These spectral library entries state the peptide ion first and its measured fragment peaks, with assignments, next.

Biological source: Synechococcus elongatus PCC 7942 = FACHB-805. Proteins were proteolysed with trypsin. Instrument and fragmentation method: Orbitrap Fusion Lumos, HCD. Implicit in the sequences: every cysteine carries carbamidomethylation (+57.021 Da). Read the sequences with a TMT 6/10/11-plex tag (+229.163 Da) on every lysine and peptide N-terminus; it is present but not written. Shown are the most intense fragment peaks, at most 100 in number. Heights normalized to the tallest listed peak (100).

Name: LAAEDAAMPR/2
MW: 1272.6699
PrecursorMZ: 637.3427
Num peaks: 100
110.07 4
112.09 6 Imm-R-NH3
115.09 5
116.07 3
120.08 5
124.06 2
124.17 2
136.08 2
140.08 7
143.12 12
157.11 2 y1-H2O
158.09 7 y1-NH3
159.08 2
173.15 4
175.12 24 y1
175.16 4
176.16 4
185.10 2
186.15 3
188.16 8
200.14 3
212.14 5
228.13 12
229.17 3
229.19 2
230.15 4
230.17 100 cleaved tag
254.16 2 y2-H2O
255.15 50 y2-NH3
272.17 26 y2
301.21 3
315.26 28 a1
316.11 2 internal AED
330.27 2
331.22 2
342.25 2
343.25 32 b1
359.21 3
365.20 6
370.69 2
376.28 11
386.19 7 y3-NH3
386.30 4 a2
387.15 4 internal AAED
400.72 3
403.21 6 y3
414.29 15 b2
430.19 2
430.28 3
457.33 2 a3
458.19 5
474.25 5 y4
477.32 5
485.33 10 b3
491.30 2
529.23 3
539.38 2
540.38 2
545.29 62 y5
560.29 6
562.33 2
605.37 2
614.37 8 b4
622.89 3
623.39 3
628.34 4 precursor-H2O^2
660.31 12 y6
686.35 2
728.39 4
729.40 46 b5
772.44 3 a6
789.36 4 y7
799.43 3
800.43 30 b6
817.46 2
843.48 6 a7
848.45 3
860.39 14 y8
870.47 5
871.47 46 b7
889.40 2
897.49 3
915.51 7
930.51 9
931.43 34 y9
943.50 4
944.51 8
945.51 12
971.51 2
974.51 2 a8
1002.51 14 b8
1044.51 16
1098.53 3
1099.52 5
1101.53 2
1114.61 4
1115.64 6
1116.54 50
1117.55 53
1147.55 2
Assignment confidence: almost certain

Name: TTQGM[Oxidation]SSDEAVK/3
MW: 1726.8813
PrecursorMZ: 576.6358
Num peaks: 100
110.07 80
112.09 11
115.09 13
116.07 28
120.08 17
136.08 53
141.10 14
143.12 8
144.07 6
148.06 10
155.08 8
157.06 10
158.09 16
159.08 9
169.10 13
171.11 8
173.09 9
173.13 8
173.15 8
175.12 50
176.16 7
183.15 7
185.09 7
186.09 6
187.11 13
197.13 7
199.11 10
201.09 10
201.12 7
203.07 8
205.06 6
213.09 6
217.08 9
227.10 14
230.17 75 cleaved tag
231.10 8
239.11 7
245.08 15
248.18 6
262.15 11
272.09 8
277.15 9
280.67 11
309.18 11
311.66 11
315.26 13
331.22 8 b1
343.25 25
359.21 7
360.20 9
367.23 7
376.28 100 y1
377.20 10
380.21 7
382.69 14
432.27 15 b2
449.29 8
472.30 18
475.34 73 y2
490.31 6
504.27 9
532.27 7
532.33 7 a3
543.81 7
544.30 14
546.38 53 y3
553.29 11
554.29 6
554.96 9
558.26 9
560.32 28 b3
566.79 7
589.35 6 a4
600.32 6 b4-NH3
617.35 74 b4
622.31 14
645.34 6
657.33 8
657.42 9 y4-H2O
668.36 8
668.86 8
672.39 11
675.42 21 y4
700.39 12 b5-CH4SO
718.40 15
735.40 6
740.40 8
764.38 26 b5
774.38 12
790.45 18 y5
820.40 6
845.42 12
851.41 7 b6
877.48 9 y6
989.47 6 b8-CH4SO
993.45 14
994.45 19
994.56 7
995.57 8
1053.47 7 b8
Assignment confidence: almost certain

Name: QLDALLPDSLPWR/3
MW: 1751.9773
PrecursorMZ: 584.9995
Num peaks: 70
110.07 1
112.09 1 Imm-R-NH3
116.07 1
120.08 10
125.07 1
136.08 1
158.09 2 y1-NH3
159.09 2 Imm-W
167.08 1
175.12 14 y1
185.09 10 internal PD-CO
211.14 1 internal LP
213.09 16 internal PD
229.63 1 y3^2
230.17 7 cleaved tag
256.14 4 internal PW-CO
282.11 5 internal PDS-H2O
284.14 6 internal PW
293.67 4
298.14 1
300.12 17 internal PDS
301.17 3
302.15 1
329.19 2
330.23 3 a1
331.06 2
344.17 5 y2-NH3
358.23 14 b1
359.06 3
361.05 2
361.20 2 y2
367.20 3
376.28 3
385.21 4
395.19 3
398.22 2
413.20 3 internal LPDS
415.18 2
416.23 1
426.72 1 y7-H2O^2
435.73 12 y7^2
441.22 25 y3-NH3
443.32 1 a2
458.25 27 y3
471.31 8 b2
474.08 1
477.32 4
510.26 1 internal PDSLP
514.35 2
554.31 1 y4-NH3
571.34 6 y4
624.39 2
629.38 8 a4
640.35 2 b4-NH3
656.37 3
657.38 100 b4
658.37 57 y5
695.43 1
742.47 17 a5
755.38 2 y6-H2O
756.37 1 y6-NH3
769.46 2
770.46 69 b5
773.39 34 y6
852.44 2 y7-H2O
853.43 2 y7-NH3
855.55 2 a6
870.45 81 y7
883.55 10 b6
983.53 4 y8
Assignment confidence: almost certain